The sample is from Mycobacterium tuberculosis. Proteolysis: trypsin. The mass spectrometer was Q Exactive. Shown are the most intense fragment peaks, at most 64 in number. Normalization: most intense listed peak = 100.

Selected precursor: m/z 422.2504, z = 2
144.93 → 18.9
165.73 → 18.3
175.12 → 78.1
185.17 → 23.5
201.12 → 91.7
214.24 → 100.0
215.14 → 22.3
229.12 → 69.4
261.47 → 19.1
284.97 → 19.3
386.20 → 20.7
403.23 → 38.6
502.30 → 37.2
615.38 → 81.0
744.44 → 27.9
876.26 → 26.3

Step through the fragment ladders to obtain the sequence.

Precursor neutral mass is 842.486 Da (m/z 422.2504, charge state 2+).

y ladder, read from the C-terminal end, beginning with water plus a proton (19.018):
y1 175.12: +156.10 = R
y3 403.23: +228.11 = perhaps D + L/I, or E + V, or M + P (order unknown)
y4 502.30: +99.07 = V
y5 615.38: +113.08 = L/I
y6 744.44: +129.06 = E
Last y -> MH+ (whole peptide): 99.05 = V

Together the steps give VELV[gap 228.11]R, with each open stretch written as its mass. L stands for leucine or isoleucine, which have the same mass.

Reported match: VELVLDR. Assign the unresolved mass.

228.11 = LD (calculated 228.111)
The whole peptide comes to 842.486 Da, against 842.486 measured.

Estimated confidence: 0.99
Matched peaks: 175.12 = y1, 403.23 = y3, 502.30 = y4, 615.38 = y5, 744.44 = y6, 229.12 = b2, 386.20 = y3-NH3, 201.12 = a2